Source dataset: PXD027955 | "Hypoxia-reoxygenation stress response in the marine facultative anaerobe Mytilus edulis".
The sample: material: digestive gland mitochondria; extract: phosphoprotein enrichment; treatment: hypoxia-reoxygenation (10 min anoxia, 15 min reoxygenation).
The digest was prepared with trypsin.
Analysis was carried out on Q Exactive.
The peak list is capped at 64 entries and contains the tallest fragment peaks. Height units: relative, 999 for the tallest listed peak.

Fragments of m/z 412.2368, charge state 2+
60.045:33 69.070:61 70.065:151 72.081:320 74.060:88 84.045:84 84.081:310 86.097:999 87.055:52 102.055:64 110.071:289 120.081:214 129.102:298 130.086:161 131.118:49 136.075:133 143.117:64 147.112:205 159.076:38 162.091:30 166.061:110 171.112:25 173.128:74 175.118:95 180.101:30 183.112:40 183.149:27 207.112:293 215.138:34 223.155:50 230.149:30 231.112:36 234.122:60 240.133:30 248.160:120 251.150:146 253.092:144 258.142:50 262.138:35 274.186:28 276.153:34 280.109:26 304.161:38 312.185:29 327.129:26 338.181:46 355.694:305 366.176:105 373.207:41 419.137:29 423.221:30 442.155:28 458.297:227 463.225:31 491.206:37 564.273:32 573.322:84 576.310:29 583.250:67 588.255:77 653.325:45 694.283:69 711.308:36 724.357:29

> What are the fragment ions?
147.112 -> y1, 248.160 -> y2, 458.297 -> y4, 573.322 -> y5, 355.694 -> y6^2+, 251.150 -> b2, 366.176 -> b3, 463.225 -> b4, 576.310 -> b5, 129.102 -> y1-H2O, 130.086 -> y1-NH3, 230.149 -> y2-H2O, 223.155 -> a2, 338.181 -> a3, 215.138 -> internal LT, 253.092 -> internal HD, 70.065 -> immonium P, 74.060 -> immonium T, 84.081 -> immonium K-NH3, 86.097 -> immonium L/I, 110.071 -> immonium H

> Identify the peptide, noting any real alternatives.
IHDPLTK
Chance of being right: 0.99
Close rivals: none

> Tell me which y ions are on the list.
y1, y2, y4, y5 and y6.

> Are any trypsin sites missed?
Missed sites: 0.